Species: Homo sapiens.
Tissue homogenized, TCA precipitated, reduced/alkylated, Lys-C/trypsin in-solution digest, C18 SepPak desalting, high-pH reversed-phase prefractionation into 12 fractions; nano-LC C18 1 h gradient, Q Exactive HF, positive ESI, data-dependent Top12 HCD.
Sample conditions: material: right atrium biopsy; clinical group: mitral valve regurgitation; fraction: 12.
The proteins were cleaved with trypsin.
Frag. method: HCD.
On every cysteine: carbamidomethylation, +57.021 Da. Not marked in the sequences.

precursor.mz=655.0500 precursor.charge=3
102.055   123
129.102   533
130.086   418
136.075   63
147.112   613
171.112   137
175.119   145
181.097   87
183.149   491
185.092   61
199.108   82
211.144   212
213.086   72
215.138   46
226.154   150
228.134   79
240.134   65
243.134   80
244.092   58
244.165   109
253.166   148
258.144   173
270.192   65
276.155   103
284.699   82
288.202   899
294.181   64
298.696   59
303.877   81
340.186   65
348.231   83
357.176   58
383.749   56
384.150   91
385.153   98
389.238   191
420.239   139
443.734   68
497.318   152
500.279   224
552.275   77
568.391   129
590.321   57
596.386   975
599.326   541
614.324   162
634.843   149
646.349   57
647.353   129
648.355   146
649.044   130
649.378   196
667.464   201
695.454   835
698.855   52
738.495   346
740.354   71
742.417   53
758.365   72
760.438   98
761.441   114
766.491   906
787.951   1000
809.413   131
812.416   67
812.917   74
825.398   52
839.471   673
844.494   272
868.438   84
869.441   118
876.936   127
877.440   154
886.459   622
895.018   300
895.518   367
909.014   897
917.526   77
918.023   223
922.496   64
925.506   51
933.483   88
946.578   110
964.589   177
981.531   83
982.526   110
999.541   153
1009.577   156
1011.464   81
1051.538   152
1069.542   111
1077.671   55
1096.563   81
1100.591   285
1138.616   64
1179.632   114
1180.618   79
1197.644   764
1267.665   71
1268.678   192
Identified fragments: 102.055 imm(E), 129.102 y1-H2O, 130.086 y1-NH3, 147.112 y1, 171.112 int. VA, 181.097 int. PT-H2O, 199.108 int. PT, 215.138 int. TL, 228.134 int. VAG, 243.134 int. LE, 253.166 b2-NH3, 258.144 y2-H2O, 270.192 b2, 276.155 y2, 298.696 b6^2+, 348.231 b7^2+, 383.749 b8^2+, 389.238 y3, 443.734 y7^2+, 497.318 b5, 500.279 y8^2+, 568.391 a6, 590.321 y10-H2O^2+, 596.386 b6, 599.326 y10^2+, 634.843 y11^2+, 649.044 parent-H2O^3+, 649.378 parent-NH3^3+, 667.464 a7, 695.454 b7, 738.495 a8, 740.354 int. PREDLE, 766.491 b8, 787.951 b15^2+, 844.494 b16^2+, 869.441 y7-NH3, 886.459 y7, 909.014 b17^2+, 946.578 b10-H2O, 964.589 b10, 981.531 y8-H2O, 982.526 y8-NH3, 999.541 y8, 1077.671 b11, 1100.591 y9, 1179.632 y10-H2O, 1180.618 y10-NH3, 1197.644 y10, 1268.678 y11
Proposed peptides: {"LRVAGVVAPTLPREDLEK": 0.99}
Formula: C87H151N25O26; Monoisotopic mass: 1962.1262 Da; Precursor mass error: +1.0 ppm; Explained intensity: 64%; Bond coverage: 11 of 17; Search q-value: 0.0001; Protein: ATP-dependent DNA helicase Q1 (RECQL, P46063); Location: 527-544; Species: Homo sapiens; Order not shown by the fragments: L1-R2, V3-G5, P12-D15
Further peaks fit a co-eluting peptide: PLENLEEEGLPKNPDLR/3 at m/z 655.01, with 175.119 y1, 211.144 b2, 288.202 y2, 340.186 b3, 614.324 y5, 742.417 y6, 825.398 b7, 839.471 y7, 1009.577 y9, 1011.464 b9, 1138.616 y10, 1267.665 y11